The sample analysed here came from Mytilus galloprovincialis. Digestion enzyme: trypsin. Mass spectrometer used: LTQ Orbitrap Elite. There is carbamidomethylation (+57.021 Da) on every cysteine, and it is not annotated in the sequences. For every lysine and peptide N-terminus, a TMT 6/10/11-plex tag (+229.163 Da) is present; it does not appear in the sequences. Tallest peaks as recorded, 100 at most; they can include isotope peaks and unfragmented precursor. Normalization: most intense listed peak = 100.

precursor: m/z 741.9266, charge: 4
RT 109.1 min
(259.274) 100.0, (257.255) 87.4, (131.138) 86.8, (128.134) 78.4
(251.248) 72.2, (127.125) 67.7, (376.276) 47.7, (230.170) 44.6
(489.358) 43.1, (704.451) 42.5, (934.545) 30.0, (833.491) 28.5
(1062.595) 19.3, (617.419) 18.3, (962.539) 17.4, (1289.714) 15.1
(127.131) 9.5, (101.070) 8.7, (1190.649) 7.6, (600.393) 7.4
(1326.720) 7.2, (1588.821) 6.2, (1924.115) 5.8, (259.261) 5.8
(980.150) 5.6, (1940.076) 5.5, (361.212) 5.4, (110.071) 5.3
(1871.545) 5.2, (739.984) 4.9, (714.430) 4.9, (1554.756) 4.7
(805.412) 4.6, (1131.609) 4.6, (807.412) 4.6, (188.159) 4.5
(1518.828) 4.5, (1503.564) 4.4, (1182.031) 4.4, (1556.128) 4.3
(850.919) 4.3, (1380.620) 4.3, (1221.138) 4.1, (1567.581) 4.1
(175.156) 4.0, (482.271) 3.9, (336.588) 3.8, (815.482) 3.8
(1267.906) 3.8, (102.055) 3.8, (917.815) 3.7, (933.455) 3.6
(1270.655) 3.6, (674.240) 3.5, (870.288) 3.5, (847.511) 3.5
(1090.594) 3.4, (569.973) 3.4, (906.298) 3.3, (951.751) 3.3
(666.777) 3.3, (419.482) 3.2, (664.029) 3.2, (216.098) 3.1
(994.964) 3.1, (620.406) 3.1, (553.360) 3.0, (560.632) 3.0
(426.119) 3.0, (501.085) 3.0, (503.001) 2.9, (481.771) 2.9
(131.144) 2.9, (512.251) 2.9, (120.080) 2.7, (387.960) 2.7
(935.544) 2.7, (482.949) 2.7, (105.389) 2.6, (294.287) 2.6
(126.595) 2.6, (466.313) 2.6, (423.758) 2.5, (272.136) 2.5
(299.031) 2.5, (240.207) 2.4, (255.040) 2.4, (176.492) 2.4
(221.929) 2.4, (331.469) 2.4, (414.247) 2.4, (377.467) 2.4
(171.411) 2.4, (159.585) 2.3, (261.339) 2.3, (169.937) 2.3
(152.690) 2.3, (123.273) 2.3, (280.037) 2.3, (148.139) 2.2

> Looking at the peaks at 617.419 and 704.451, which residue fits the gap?
The observed gap, 87.032, agrees with the residue mass of serine (S), 87.032.

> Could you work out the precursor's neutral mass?
That works out to 2963.677 Da: (m/z − 1.00728) × 4.

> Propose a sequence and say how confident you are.
MKEDQLKDVQQTESQLK (0.99)

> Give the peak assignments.
  101.07 immonium Q
  102.06 immonium E
  127.13 reporter
  127.13 reporter
  128.13 reporter
  131.14 reporter
  131.14 reporter
  230.17 cleaved tag
  361.21 b(1)
  376.28 y(1)
  481.77 b(4)^2+
  489.36 y(2)
  600.39 y(3)-NH3
  617.42 y(3)
  704.45 y(4)
  714.43 int. DQLK
  815.48 y(5)-H2O
  833.49 y(5)
  847.51 b(3)
  934.55 y(6)
  935.54 y(6) isotope
  962.54 b(4)
  1062.60 y(7)
  1090.59 b(5)
  1190.65 y(8)
  1289.71 y(9)

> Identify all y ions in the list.
y1, y2, y3, y4, y5, y6, y7, y8 and y9.

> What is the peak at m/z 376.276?
m/z 376.276 is labelled y(1), which refers to the last residue (K), charge 1+.

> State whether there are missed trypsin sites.
The number of missed sites is 2: after K2 and K7.